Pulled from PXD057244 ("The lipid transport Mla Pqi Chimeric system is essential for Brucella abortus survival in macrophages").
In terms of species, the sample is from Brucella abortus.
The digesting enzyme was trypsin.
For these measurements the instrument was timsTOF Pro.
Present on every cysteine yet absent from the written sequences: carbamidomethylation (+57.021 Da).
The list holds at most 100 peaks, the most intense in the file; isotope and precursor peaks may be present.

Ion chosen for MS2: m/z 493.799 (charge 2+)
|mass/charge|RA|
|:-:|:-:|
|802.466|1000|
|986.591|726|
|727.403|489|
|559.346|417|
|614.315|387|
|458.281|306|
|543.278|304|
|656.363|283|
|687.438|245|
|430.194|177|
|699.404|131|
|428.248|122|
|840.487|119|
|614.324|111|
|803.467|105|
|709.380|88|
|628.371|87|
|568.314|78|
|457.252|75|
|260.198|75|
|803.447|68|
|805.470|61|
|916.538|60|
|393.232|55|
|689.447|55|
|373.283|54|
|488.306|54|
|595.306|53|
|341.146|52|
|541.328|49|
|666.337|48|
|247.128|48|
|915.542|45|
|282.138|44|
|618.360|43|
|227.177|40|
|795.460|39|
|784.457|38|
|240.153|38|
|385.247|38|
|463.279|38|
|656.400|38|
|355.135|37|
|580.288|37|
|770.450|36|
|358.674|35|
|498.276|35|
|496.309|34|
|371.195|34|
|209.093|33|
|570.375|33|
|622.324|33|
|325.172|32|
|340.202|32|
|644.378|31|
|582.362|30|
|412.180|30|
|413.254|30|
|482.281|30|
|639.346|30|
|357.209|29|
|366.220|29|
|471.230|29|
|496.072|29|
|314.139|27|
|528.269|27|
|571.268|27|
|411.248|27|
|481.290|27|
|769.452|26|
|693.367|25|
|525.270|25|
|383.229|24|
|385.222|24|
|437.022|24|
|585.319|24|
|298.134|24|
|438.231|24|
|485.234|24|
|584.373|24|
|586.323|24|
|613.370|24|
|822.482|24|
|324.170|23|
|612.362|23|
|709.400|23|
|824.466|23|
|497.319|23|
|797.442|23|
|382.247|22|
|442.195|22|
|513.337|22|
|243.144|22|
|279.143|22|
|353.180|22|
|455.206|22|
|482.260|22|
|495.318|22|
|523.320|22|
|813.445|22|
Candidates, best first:
1) ALDKADLIK, 0.99
Modifications: none
Cleavages seen: 8 of 8
Protein: D-3-phosphoglycerate dehydrogenase (serA-2, Q577L4)
Residues: 42-50
Organism: Brucella abortus
Explained peaks:
m/z 260.198: y2
m/z 373.283: y3
m/z 488.306: y4
m/z 559.346: y5
m/z 687.438: y6
m/z 802.466: y7
m/z 915.542: y8
m/z 458.281: y8(2+)
m/z 428.248: b4
m/z 614.315: b6
m/z 727.403: b7
m/z 840.487: b8
m/z 541.328: y5-18
m/z 784.457: y7-18
m/z 393.232: y7-17(2+)
m/z 482.260: b5-17
m/z 709.380: b7-18
m/z 822.482: b8-18
m/z 586.323: a6
m/z 699.404: a7
m/z 986.591: prec
m/z 227.177: int LI
m/z 430.194: int DKAD
m/z 803.467: y7 isotope